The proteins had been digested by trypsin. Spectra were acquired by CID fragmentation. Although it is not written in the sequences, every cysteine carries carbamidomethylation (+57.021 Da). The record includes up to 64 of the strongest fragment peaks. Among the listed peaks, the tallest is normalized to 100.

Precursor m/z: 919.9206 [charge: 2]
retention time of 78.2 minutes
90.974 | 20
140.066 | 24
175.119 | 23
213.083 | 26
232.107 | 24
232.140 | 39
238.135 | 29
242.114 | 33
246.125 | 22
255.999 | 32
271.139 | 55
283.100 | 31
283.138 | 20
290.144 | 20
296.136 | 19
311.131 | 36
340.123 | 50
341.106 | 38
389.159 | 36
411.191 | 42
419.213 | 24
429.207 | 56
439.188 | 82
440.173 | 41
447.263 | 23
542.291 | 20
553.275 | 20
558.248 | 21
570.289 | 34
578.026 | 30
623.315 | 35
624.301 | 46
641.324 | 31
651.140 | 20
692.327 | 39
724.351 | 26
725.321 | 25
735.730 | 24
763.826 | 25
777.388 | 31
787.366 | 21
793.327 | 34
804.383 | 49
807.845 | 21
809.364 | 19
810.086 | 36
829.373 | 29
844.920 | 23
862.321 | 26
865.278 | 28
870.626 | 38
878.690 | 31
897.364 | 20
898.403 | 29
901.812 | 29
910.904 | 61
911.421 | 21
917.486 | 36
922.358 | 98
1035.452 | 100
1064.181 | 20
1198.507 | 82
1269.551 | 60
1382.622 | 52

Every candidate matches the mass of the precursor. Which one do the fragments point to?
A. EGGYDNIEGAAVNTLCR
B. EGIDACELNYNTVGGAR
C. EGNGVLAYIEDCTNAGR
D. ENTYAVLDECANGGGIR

Option C.

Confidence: 99%
Interpreted peaks:
- y1 +R, 175.119
- y2 +G, 232.140
- y7, 793.327
- y8 +E, 922.358
- y9 +I, 1035.452
- y10 +Y, 1198.507
- y11 +A, 1269.551
- y12 +L, 1382.622
- b6, 570.289
- b7 +A, 641.324
- b8 +Y, 804.383
- b9 +I, 917.486
- b3-H2O, 283.100
- b4-H2O, 340.123
- b4-NH3, 341.106
- b5-H2O, 439.188
- b5-NH3, 440.173
- b7-H2O, 623.315
- b7-NH3, 624.301
- b8-NH3, 787.366
- a6, 542.291
- parent-H2O++, 910.904
- parent-NH3++, 911.421
- int NGV, 271.139
- int VLAY, 447.263